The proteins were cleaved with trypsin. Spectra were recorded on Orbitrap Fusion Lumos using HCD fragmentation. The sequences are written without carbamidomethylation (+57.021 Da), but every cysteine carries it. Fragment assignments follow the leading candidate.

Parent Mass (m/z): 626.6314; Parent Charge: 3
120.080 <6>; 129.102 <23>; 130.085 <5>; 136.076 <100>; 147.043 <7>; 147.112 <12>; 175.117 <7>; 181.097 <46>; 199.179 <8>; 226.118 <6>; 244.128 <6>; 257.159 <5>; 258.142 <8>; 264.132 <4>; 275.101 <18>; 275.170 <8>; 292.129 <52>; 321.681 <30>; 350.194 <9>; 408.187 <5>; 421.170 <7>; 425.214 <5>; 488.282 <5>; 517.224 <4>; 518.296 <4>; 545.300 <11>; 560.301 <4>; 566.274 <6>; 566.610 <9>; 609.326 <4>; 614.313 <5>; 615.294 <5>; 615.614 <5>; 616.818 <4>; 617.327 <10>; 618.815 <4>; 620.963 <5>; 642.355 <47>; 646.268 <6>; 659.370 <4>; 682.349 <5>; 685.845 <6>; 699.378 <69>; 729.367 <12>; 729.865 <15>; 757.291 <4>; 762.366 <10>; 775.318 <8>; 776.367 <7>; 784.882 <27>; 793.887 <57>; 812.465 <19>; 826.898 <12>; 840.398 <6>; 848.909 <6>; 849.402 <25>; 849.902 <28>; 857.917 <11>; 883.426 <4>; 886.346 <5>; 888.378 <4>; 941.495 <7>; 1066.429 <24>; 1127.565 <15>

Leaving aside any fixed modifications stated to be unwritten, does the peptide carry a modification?
No, nothing to report.

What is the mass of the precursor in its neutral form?
The neutral mass is 1876.872 Da, from (m/z − 1.00728) × 3.

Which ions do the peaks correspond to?
147.112 is y1, 275.170 is y2, 488.282 is y4, 545.300 is y5, 642.355 is y6, 321.681 is y6 2+, 699.378 is y7, 350.194 is y7 2+, 812.465 is y8, 941.495 is y9, 1127.565 is y11, 685.845 is y13 2+, 729.367 is y14 2+, 793.887 is y15 2+, 857.917 is y16 2+, 292.129 is b2, 421.170 is b3, 1066.429 is b9, 129.102 is y1-H2O, 130.085 is y1-NH3, 257.159 is y2-H2O, 258.142 is y2-NH3, 682.349 is y7-NH3, 784.882 is y15-H2O 2+, 848.909 is y16-H2O 2+, 849.402 is y16-NH3 2+, 275.101 is b2-NH3, 264.132 is a2, 620.963 is prec-NH3 3+, 244.128 is DK internal, 136.076 is imm Y, 729.865 is y14 2+ M+1, 849.902 is y16-NH3 2+ M+1

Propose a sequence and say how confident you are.
1. YQESDKGEELGPGNVQK: 99%

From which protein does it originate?
Mitochondrial carrier homolog 2 (MTCH2, Q9Y6C9), residues 95 to 111.